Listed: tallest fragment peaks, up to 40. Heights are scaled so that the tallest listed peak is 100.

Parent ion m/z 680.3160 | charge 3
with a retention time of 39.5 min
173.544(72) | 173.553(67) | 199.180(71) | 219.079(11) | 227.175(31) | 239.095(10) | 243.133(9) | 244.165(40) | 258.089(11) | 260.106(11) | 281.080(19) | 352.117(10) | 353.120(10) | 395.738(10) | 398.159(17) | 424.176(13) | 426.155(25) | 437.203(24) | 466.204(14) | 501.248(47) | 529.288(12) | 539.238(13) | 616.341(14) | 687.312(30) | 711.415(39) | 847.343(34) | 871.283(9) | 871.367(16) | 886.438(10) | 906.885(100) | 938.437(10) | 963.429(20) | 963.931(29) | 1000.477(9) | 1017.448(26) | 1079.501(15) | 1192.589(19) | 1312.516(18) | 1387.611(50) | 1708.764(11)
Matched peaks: 199.180: a2; 227.175: b2; 244.165: y2; 258.089: int PC(cam); 424.176: y7^2+; 426.155: int AC(cam)GH; 501.248: y4; 687.312: y6; 847.343: y7; 871.367: y15^2+; 906.885: y16^2+; 963.429: y17^2+; 963.931: y17^2+ M+1; 1017.448: y9; 1079.501: b10; 1192.589: b11; 1387.611: y12
Leading candidate: LLAC(cam)GHPC(cam)IGLC(cam)GEPC(cam)PK 0.99
Elemental formula: C85H139N25O25S4; Theoretical neutral mass: 2037.9257 Da; Explained intensity: 57%; Taxon: Mus musculus; Residues the ladder does not order: C4-H6, P7-I9, G13-E14, P15-C16, P17-K18

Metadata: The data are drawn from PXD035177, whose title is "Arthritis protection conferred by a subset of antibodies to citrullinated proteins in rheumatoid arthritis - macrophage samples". organism=Mus musculus. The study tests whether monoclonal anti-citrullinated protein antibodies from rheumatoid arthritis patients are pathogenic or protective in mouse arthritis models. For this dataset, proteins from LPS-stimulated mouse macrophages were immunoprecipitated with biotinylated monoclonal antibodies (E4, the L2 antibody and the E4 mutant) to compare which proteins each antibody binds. Protein cleavage by trypsin. Instrument: Orbitrap Fusion Lumos, HCD.